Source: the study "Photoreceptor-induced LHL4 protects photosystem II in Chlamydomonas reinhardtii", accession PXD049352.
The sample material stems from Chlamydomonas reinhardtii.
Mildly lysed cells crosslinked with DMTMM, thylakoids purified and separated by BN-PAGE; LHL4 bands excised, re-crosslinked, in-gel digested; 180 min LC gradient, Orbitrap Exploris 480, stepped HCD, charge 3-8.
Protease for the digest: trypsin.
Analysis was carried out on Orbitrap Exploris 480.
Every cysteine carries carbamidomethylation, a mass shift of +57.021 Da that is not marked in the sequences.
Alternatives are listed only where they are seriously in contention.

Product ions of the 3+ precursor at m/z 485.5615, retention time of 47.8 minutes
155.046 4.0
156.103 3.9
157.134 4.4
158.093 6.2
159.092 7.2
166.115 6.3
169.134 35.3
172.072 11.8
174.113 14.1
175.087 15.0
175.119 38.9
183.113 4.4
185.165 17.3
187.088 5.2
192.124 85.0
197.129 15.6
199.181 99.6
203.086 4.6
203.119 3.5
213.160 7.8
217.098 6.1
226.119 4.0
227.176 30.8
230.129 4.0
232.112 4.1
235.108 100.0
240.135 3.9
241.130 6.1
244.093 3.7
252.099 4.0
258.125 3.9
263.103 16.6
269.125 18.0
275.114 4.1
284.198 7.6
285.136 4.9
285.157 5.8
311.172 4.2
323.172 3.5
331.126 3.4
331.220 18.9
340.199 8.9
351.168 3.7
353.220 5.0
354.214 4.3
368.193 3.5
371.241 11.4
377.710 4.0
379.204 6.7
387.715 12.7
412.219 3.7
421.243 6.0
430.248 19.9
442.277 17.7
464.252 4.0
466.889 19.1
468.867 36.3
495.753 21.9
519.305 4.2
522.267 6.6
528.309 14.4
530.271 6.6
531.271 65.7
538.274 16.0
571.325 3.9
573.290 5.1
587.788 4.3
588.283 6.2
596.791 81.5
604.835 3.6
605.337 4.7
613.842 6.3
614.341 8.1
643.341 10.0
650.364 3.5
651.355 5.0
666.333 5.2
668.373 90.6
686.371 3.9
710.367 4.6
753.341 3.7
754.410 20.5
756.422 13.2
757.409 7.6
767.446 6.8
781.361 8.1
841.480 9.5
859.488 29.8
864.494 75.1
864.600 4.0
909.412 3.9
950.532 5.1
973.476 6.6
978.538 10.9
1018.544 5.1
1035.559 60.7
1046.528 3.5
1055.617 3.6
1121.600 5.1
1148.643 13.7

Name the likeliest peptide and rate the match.
1. DFMASENLTDRR, 0.99

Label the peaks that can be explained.
175.12 → y1 +R
331.22 → y2 +R
166.12 → y2(2+)
387.72 → y6(2+)
495.75 → y8(2+) +SE
531.27 → y9(2+) +A
596.79 → y10(2+) +M
263.10 → b2 +DF
158.09 → y1-17
530.27 → y4-17
379.20 → y6-17(2+)
973.48 → y8-17
522.27 → y9-18(2+)
587.79 → y10-18(2+)
588.28 → y10-17(2+)
235.11 → a2
331.13 → SEN internal

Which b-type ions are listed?
b2.